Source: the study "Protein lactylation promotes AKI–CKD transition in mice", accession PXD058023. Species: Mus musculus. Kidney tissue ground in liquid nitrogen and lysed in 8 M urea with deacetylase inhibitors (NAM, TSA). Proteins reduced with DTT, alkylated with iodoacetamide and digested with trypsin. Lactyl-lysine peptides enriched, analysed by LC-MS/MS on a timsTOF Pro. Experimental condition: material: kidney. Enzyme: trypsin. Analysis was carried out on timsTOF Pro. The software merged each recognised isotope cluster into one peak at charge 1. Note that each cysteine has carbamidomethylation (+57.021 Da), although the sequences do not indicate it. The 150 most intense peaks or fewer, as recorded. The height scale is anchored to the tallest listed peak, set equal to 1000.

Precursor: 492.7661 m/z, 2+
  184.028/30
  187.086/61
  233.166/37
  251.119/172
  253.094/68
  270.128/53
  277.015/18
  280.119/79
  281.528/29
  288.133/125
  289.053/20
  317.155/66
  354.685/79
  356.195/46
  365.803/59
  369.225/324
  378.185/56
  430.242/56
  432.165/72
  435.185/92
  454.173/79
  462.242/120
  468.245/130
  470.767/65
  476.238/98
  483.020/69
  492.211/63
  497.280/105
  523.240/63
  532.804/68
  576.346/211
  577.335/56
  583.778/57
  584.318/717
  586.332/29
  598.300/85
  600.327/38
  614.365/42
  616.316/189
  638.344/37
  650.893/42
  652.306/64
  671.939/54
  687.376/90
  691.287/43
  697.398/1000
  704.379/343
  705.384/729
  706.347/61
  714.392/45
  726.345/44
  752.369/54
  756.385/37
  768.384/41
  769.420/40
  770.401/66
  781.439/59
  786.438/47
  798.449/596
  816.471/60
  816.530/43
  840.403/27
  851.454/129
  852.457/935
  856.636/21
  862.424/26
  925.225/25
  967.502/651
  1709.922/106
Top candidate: WTISQPPR
ID confidence: 0.99
Other contenders: none close
Monoisotopic mass: 983.5189 Da; Share of listed intensity explained: 34%; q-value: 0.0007; Protein match: Cubilin (Cubn, Q9JLB4); Location: 844-851; Organism: Mus musculus; Stretches of unproven order: P6-R8
Peak annotations: y_6 (697.40), y_5 (584.32), y_7 (798.45), y_3 (369.23), b_5 (616.32), b_2 (288.13), y_4 (497.28), b_5-18 (598.30), b_2-18 (270.13)